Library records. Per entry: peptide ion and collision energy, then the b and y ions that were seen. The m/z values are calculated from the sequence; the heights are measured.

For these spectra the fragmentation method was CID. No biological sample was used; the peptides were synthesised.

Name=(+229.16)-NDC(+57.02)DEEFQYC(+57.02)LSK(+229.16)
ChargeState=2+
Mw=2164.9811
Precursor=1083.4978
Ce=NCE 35
344.213   8% [b1]
376.276   28% [y1]
459.240   57% [b2]
463.308   30% [y2]
576.392   13% [y3]
619.271   8% [b3]
652.331   2% [y8++]
716.853   6% [y9++]
734.298   100% [b4]
736.422   36% [y4]
774.366   2% [y10++]
863.340   25% [b5]
899.486   41% [y5]
992.383   50% [b6]
1027.544   25% [y6]
1139.451   28% [b7]
1174.613   44% [y7]
1267.510   39% [b8]
1303.655   24% [y8]
1430.573   20% [b9]
1432.698   81% [y9]
1547.725   6% [y10]
1590.604   12% [b10]
1703.688   12% [b11]
1707.756   24% [y11]
1790.720   13% [b12]
1822.782   6% [y12]

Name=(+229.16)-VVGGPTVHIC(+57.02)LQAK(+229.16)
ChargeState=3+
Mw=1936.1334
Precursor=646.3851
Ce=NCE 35
329.239   5% [b1]
344.731   6% [y4++]
376.276   27% [y1]
424.747   2% [y5++]
428.307   4% [b2]
447.313   31% [y2]
481.289   6% [y6++]
485.328   3% [b3]
488.793   90% [b8++]
542.350   7% [b4]
545.335   30% [b9++]
549.818   19% [y7++]
575.371   39% [y3]
599.352   5% [y8++]
625.350   100% [b10++]
639.403   2% [b5]
681.892   24% [b11++]
688.456   33% [y4]
698.403   2% [y10++]
726.913   2% [y11++]
740.450   15% [b6]
745.921   34% [b12++]
755.424   3% [y12++]
781.440   28% [b13++]
804.958   14% [y13++]
839.519   62% [b7]
848.486   84% [y5]
961.570   32% [y6]
976.578   12% [b8]
1089.662   2% [b9]
1098.629   7% [y7]

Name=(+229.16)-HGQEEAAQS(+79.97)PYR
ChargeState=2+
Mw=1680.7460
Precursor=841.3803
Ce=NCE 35
338.182   2% [y2]
367.229   8% [b1]
424.251   3% [b2]
435.235   54% [y3]
436.687   7% [y7++]
441.219   2% [b6++]
540.767   1% [b8++]
552.309   5% [b3]
602.233   3% [y4]
681.352   16% [b4]
730.292   3% [y5]
754.324   3% [b11++]
801.329   100% [y6]
810.394   25% [b5]
872.366   11% [y7]
881.431   13% [b6]
952.469   14% [b7]
1001.409   4% [y8]
1080.527   14% [b8]
1130.451   2% [y9]
1315.531   8% [y11]
1507.642   5% [b11]

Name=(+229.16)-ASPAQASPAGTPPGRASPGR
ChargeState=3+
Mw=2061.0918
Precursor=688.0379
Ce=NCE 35
301.207   32% [b1]
329.193   11% [y3]
350.696   2% [y7++]
388.239   56% [b2]
399.222   3% [y8++]
416.225   6% [y4]
447.749   57% [y9++]
485.292   3% [b3]
487.262   21% [y5]
498.273   10% [y10++]
526.783   13% [y11++]
556.329   30% [b4]
562.302   5% [y12++]
610.828   60% [y13++]
643.363   8% [y6]
654.344   30% [y14++]
684.388   2% [b5]
689.863   2% [y15++]
753.892   10% [y16++]
755.425   40% [b6]
788.426   22% [b15++]
789.411   17% [y17++]
797.438   6% [y8]
823.944   5% [b16++]
837.937   81% [y18++]
842.457   81% [b7]
867.460   25% [b17++]
881.453   100% [y19++]
894.490   24% [y9]
939.510   5% [b8]
944.497   68% [b19++]
995.538   3% [y10]
1010.547   10% [b9]
1052.560   5% [y11]
1067.568   6% [b10]
1123.597   3% [y12]
1168.616   21% [b11]
1220.649   6% [y13]
1307.682   2% [y14]

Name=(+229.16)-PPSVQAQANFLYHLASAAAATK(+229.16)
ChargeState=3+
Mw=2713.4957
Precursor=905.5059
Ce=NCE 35
327.223   1% [b1]
376.276   26% [y1]
381.240   1% [y6++]
424.276   1% [b2]
424.756   2% [y7++]
460.274   3% [y8++]
477.323   20% [y2]
511.308   5% [b3]
548.361   29% [y3]
585.346   9% [y10++]
610.376   14% [b4]
619.398   36% [y4]
666.877   5% [y11++]
690.435   55% [y5]
723.419   6% [y12++]
738.435   13% [b5]
761.472   33% [y6]
796.954   5% [y13++]
809.472   14% [b6]
841.946   100% [b13++]
848.504   57% [y7]
853.975   13% [y14++]
889.494   13% [y15++]
919.541   72% [y8]
934.007   92% [b15++]
937.530   13% [b7]
953.523   4% [y16++]
977.523   29% [b16++]
989.041   5% [y17++]
1008.568   10% [b8]
1013.041   18% [b17++]
1032.625   38% [y9]
1048.560   40% [b18++]
1053.071   7% [y18++]
1084.078   65% [b19++]
1102.605   4% [y19++]
1119.597   32% [b20++]
1122.610   11% [b9]
1146.121   2% [y20++]
1169.684   27% [y10]
1194.647   7% [y21++]
1269.679   13% [b10]
1332.747   9% [y11]
1382.763   16% [b11]
1445.831   2% [y12]
1545.826   29% [b12]